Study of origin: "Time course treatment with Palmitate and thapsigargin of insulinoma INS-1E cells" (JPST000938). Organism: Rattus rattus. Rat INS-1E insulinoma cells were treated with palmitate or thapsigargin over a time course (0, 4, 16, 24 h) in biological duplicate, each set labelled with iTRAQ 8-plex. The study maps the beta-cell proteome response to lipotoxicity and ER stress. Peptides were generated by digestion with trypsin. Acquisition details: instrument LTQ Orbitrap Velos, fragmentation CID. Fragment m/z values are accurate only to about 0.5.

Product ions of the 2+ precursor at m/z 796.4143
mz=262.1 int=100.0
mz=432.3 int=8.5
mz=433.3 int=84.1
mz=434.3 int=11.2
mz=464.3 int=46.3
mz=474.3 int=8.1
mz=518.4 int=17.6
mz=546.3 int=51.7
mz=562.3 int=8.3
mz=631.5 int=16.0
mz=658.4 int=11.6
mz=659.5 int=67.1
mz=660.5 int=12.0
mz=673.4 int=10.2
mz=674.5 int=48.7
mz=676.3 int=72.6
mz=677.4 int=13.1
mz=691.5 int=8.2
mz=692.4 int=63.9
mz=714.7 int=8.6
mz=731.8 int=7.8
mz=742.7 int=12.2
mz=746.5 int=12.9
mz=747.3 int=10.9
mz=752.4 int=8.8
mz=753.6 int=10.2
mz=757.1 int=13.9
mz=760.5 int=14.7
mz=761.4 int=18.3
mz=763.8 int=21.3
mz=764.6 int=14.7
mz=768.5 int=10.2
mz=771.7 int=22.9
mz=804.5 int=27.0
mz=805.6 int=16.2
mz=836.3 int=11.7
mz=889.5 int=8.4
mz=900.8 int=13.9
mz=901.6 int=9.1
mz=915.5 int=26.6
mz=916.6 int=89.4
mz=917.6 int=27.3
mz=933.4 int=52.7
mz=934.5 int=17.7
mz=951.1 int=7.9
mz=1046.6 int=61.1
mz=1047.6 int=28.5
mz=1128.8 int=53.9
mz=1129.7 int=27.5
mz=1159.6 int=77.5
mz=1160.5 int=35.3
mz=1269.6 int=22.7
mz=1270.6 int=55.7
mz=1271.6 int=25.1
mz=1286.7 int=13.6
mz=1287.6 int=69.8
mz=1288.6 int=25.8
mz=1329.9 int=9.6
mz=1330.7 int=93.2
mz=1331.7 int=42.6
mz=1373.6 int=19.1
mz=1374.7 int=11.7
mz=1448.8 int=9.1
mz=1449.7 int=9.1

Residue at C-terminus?
Arginine, R.

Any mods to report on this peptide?
Yes, this peptide has an iTRAQ 8-plex tag on the N-terminus.

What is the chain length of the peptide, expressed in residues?
11 residues in total.

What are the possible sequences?
(itraq8)-QLLEQPDSDSR, near certain

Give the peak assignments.
y2	262.1
b9	1330.7
b5	916.6
b1	433.3
y10	1159.6
y6	676.3
b3	659.5
y9	1046.6
b7	1128.8
y8	933.4
b2	546.3
y4	464.3
b9 M+1	1331.7
y10 M+1	1160.5
y9 M+1	1047.6
b7 M+1	1129.7
b5 M+1	917.6
y7	804.5
y8 M+1	934.5
a2	518.4
y7 M+1	805.6
a3	631.5
a4	760.5
y6 M+1	677.4
b3 M+1	660.5
b1 M+1	434.3